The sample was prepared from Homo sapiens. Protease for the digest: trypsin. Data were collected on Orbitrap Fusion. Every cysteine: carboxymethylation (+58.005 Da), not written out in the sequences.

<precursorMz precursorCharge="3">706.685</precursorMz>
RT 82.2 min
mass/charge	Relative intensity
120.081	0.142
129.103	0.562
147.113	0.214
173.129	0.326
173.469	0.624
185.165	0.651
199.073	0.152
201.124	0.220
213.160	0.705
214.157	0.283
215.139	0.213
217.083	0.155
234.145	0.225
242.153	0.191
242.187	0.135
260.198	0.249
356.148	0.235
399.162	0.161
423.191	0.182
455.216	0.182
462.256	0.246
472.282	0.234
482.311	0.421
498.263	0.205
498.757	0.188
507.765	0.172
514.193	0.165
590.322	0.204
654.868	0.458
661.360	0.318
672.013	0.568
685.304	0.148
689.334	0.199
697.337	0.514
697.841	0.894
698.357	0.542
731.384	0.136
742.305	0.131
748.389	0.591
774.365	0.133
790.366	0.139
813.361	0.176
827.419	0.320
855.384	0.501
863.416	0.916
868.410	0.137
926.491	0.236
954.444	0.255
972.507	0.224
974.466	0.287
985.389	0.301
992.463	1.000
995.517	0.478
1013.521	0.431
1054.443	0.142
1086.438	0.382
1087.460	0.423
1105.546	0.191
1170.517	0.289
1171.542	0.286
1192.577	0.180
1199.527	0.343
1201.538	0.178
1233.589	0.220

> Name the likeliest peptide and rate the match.
LKTEPEEVSIEDSAQSDLK (prob. 0.99)

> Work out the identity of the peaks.
y1-H2O at 129.103 | y1 at 147.113 | b2 at 242.187 | y2 at 260.198 | internal EPE at 356.148 | internal PEEV at 455.216 | y4 at 462.256 | b4 at 472.282 | b9-H2O++ at 498.263 | b9-NH3++ at 498.757 | y5 at 590.322 | y6 at 661.360 | y7 at 748.389 | b7 at 827.419 | y8 at 863.416 | b8 at 926.491 | y9 at 992.463 | b9-H2O at 995.517 | b9 at 1013.521 | y10 at 1105.546 | y11 at 1192.577

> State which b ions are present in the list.
b2, b4, b7, b8 and b9.

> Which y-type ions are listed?
y1, y2, y4, y5, y6, y7, y8, y9, y10 and y11.

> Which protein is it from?
Gamma-interferon-inducible protein 16 (IFI16, Q16666), residues 560 to 578.

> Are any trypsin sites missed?
The count is 1, after K2.